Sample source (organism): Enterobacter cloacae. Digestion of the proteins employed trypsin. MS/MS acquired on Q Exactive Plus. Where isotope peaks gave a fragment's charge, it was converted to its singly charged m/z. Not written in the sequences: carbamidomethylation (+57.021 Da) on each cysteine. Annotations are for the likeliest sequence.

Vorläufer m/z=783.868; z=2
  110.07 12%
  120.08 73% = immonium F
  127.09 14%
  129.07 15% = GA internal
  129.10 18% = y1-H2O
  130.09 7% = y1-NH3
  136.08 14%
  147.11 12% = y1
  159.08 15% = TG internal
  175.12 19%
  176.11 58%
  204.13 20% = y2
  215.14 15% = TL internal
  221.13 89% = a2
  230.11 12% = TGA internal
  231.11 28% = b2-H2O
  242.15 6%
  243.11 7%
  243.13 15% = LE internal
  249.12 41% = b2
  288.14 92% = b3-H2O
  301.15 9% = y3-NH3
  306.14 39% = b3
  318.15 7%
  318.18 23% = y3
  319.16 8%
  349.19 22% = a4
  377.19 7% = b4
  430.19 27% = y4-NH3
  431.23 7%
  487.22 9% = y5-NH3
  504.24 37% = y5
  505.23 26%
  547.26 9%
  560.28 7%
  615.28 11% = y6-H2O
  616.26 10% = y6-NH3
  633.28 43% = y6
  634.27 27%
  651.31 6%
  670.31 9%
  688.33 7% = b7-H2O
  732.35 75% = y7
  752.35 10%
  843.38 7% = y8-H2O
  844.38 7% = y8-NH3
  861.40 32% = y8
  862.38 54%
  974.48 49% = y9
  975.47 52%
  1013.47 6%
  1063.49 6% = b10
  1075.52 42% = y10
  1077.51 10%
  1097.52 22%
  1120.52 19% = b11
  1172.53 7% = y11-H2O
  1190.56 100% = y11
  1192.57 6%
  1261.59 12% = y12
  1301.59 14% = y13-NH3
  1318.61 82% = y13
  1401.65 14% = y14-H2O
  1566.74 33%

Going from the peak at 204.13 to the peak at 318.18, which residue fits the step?
The separation is 114.05, consistent with asparagine (N) at residue mass 114.04.

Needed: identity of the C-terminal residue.
K, that is, lysine.

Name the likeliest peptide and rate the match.
FTGAN(deam)TLEVEGENGK
Probability: 99%

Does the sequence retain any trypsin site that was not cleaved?
No missed cleavages.

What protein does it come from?
Dihydrolipoyl dehydrogenase (lpdA, A0A7H8UKG2), residues 119 to 133; it is shared, with other genes numbering 1.